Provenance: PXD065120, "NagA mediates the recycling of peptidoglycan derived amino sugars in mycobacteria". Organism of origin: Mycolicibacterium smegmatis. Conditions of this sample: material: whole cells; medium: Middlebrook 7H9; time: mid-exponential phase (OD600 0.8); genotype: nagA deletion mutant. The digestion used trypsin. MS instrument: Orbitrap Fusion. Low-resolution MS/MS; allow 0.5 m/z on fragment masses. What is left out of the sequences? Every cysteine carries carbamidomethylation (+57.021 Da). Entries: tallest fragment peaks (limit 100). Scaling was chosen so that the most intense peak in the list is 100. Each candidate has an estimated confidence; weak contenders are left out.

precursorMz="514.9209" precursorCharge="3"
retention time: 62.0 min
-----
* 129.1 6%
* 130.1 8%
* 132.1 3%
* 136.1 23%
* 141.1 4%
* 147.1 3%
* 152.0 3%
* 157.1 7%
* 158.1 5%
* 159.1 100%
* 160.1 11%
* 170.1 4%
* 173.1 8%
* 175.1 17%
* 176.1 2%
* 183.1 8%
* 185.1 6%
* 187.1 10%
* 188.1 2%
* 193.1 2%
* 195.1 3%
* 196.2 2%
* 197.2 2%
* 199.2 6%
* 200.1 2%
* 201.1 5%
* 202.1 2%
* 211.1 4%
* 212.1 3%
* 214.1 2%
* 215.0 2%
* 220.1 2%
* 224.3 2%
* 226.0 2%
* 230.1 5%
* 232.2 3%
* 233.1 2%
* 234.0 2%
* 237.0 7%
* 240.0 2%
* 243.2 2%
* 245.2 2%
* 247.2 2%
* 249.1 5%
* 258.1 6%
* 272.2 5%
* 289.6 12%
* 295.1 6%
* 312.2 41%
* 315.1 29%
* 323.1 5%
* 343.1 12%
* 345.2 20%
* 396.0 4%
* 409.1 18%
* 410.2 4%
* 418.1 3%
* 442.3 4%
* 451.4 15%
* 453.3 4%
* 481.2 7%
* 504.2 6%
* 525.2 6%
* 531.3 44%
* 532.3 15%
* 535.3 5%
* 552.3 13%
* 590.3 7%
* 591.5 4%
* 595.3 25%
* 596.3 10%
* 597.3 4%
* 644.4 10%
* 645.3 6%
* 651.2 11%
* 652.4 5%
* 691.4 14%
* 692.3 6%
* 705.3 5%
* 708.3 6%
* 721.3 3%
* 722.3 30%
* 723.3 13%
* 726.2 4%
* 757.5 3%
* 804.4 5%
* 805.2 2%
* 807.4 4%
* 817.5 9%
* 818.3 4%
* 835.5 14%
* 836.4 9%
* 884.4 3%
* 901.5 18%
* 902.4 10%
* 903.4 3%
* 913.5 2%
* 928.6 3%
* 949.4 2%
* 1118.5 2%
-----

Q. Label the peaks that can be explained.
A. y1 +R at 175.1, y3 +SM(ox) at 409.1, y4 +W at 595.3, y5 +L at 708.3, b2 +DN at 230.1, b5 +GGH at 481.2, b6 +A at 552.3, b7 +V at 651.2, b8 +A at 722.3, b9 +L at 835.5, y1-H2O at 157.1, y5-NH3 at 691.4, b9-H2O at 817.5, Imm-W at 159.1, y3 isotope at 410.2, y4 isotope at 596.3, b7 isotope at 652.4, y5-NH3 isotope at 692.3, b8 isotope at 723.3, b9-H2O isotope at 818.3, b9 isotope at 836.4

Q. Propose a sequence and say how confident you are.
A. DNGGHAVALLWSM(ox)R
Confidence in the match: 0.99
Close rivals: none

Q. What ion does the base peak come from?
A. m/z 159.1 = Imm-W; the immonium ion of tryptophan.

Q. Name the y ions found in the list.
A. y1, y3, y4 and y5.

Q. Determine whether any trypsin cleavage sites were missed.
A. Zero missed sites.

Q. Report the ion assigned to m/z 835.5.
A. Peak at m/z 835.5, assigned b9: the first 9 residues (DNGGHAVAL), charge 1+.